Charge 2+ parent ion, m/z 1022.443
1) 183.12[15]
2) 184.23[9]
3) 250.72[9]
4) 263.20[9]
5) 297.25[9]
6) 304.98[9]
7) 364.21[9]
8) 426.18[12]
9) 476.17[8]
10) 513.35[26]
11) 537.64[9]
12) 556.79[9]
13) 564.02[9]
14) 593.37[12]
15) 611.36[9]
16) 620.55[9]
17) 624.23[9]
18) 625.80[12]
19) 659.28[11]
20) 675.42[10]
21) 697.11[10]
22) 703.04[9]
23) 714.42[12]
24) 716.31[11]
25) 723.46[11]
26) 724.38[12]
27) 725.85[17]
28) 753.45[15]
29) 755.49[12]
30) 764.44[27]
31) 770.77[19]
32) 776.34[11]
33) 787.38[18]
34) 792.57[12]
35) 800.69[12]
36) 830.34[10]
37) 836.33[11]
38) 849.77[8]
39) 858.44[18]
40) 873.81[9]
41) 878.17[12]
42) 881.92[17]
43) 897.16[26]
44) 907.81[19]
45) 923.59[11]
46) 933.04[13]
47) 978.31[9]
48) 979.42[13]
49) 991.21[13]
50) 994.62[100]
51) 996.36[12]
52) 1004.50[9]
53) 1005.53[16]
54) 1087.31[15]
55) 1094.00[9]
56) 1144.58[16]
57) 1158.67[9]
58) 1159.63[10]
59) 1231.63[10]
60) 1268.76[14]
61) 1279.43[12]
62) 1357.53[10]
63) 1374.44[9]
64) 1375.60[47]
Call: FDYSGVGSSDGNSEESTLGK[Label:13C(6)15N(2)], fairly high, 90%
Elemental formula: C78[13C]6H126N20[15N]2O37
Monoisotopic mass: 2042.8796 Da
Bond coverage: 7 of 19
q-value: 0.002
Species: Homo sapiens
Identified fragments: b2+ 263.20, b3+ 426.18, y5+ 513.35, y7-H2O+ 753.45, y8+ 858.44, y11+ 1144.58, y12+ 1231.63, y14+ 1375.60

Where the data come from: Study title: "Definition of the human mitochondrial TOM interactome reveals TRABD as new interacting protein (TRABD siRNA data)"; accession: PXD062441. Sample species: Homo sapiens. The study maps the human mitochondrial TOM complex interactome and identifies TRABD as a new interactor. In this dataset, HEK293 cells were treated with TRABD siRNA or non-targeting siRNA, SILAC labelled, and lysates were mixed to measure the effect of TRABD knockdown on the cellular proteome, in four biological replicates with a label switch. Experimental condition: strain: HEK293 Flp-In T-REx; material: whole cell lysate; medium: SILAC DMEM high glucose with 10% dialyzed FBS; time: 72 h after siRNA transfection; silac mix: TRABD siRNA versus non-targeting siRNA. Digest: trypsin. Data were collected with HCD fragmentation on Orbitrap Ascend. MS2 resolution: low (0.5 m/z tolerance).